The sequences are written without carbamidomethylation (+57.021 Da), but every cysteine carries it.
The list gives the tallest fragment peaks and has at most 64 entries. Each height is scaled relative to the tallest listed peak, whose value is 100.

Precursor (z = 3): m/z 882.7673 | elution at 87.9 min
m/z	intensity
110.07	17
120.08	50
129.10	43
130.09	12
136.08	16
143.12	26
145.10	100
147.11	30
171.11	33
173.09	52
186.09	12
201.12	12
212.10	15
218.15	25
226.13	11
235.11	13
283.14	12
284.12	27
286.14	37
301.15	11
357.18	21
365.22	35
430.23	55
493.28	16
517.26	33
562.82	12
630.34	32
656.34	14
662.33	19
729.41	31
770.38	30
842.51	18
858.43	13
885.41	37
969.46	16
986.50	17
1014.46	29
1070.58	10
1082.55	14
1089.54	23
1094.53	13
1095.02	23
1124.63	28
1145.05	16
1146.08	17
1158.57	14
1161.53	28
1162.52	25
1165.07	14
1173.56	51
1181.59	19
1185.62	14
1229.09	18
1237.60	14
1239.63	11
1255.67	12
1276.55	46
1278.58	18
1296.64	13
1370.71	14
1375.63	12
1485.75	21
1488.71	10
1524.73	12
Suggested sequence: TAQGTSELRVDLVDFEDNYQFAK - 99%
Mods: none | Formula: C116H176N30O41 | Backbone bonds with an ion: 17 of 22 | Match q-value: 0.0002 | Organism: Homo sapiens | Cleavage: one end was not made by the enzyme
Fragment assignments: immonium F at 120.08, y1-H2O at 129.10, y1-NH3 at 130.09, immonium Y at 136.08, a2 at 145.10, y1 at 147.11, b2 at 173.09, int QG at 186.09, y2-NH3 at 201.12, y2 at 218.15, b3-H2O at 283.14, b3-NH3 at 284.12, b3 at 301.15, y3 at 365.22, y4 at 493.28, y5 at 656.34, y6 at 770.38, y7 at 885.41, y16^2 at 986.50, y8 at 1014.46, y18^2 at 1094.53, y19^2 at 1145.05, b11 at 1158.57, y9 at 1161.53, y20-NH3^2 at 1165.07, y20^2 at 1173.56, y21-NH3^2 at 1229.09, y21^2 at 1237.60, y10 at 1276.55, b13 at 1370.71, y11 at 1375.63, b14 at 1485.75, y12 at 1488.71

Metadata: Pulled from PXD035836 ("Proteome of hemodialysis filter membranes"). organism=Homo sapiens. Sample details: material: hemodialysis membrane eluate; clinical group: end stage renal disease; treatment: hemodialysis; extract: chaotropic buffer elution; time: day 5; method: Orbitrap Exploris 480 with FAIMS. Digestion of the proteins employed trypsin. The technique used to fragment the peptides was HCD.